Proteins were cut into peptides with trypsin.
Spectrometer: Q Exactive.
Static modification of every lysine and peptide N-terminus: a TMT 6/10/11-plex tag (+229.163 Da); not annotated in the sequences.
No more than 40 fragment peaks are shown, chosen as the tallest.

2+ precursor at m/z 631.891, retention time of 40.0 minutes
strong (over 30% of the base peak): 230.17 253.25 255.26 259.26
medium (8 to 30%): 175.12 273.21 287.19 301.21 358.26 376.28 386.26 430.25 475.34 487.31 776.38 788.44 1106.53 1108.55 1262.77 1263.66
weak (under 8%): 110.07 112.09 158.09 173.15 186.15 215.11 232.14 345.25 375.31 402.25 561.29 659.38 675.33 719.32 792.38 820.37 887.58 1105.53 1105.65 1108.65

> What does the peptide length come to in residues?
8 residues.

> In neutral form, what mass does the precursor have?
From (m/z − 1.00728) × 2 we get 1261.767 Da.

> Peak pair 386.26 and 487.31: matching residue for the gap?
Gap: 101.05 | Match: threonine (T) | Residue mass: 101.05

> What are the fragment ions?
376.28	y1 +K
475.34	y2 +V
287.19	b1 +G
386.26	b2 +V
487.31	b3 +T
788.44	b6 +VSD
358.26	a2
1262.77	prec
230.17	cleaved tag

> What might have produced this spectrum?
- GVTVSDVK | confident, 98%

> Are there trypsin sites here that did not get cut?
Zero missed sites.

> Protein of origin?
Beta-galactosidase (KIW84_030866, A0A9D4XTJ1, Pisum sativum), residues 126 to 133.